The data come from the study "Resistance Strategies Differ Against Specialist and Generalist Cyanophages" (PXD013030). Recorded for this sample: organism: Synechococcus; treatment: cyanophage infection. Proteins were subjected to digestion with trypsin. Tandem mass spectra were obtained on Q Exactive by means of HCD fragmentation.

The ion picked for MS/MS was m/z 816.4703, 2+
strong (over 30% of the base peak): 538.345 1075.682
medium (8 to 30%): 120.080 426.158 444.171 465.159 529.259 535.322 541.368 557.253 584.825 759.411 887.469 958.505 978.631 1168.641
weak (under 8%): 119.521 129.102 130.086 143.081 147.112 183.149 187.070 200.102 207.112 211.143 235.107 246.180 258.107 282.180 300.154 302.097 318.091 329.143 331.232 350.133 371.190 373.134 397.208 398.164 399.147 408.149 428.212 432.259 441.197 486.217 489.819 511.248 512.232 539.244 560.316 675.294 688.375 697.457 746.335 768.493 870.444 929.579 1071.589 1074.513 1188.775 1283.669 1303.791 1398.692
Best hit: AAGEDLPPLAGVPIAIK
Reliability: 99%
Elemental formula: C75H126N18O22; Mass error: -2.1 ppm; Share of listed intensity explained: 61%; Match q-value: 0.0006; Measured neutral mass: 1630.926 Da
Ion assignments: [(1075.682, "y11"), (538.345, "y11²⁺"), (541.368, "y5"), (978.631, "y10"), (557.253, "b6"), (529.259, "a6"), (426.158, "b5-H2O"), (444.171, "b5"), (535.322, "int PPLAGV"), (697.457, "y7"), (302.097, "int GED"), (373.134, "int AGED"), (147.112, "y1"), (211.143, "int LP"), (768.493, "y8"), (187.070, "int GE"), (539.244, "b6-H2O"), (183.149, "int LP-CO"), (282.180, "int PLA"), (1303.791, "y13"), (258.107, "int AGE"), (329.143, "b4"), (200.102, "b3"), (1188.775, "y12"), (129.102, "y1-H2O"), (143.081, "b2"), (130.086, "y1-NH3"), (331.232, "y3"), (489.819, "y10²⁺")]
Probably mixed in: FSDDPLAQAQQWVK, 2+, precursor 816.90. Ions: b2 235.107, y2 246.180, b3 350.133, y3 432.259, b4 465.159, y4 560.316, b6 675.294, y5 688.375, b7 746.335, y6 759.411, y7 887.469, y8 958.505, y9 1071.589, y10 1168.641, y11 1283.669, y12 1398.692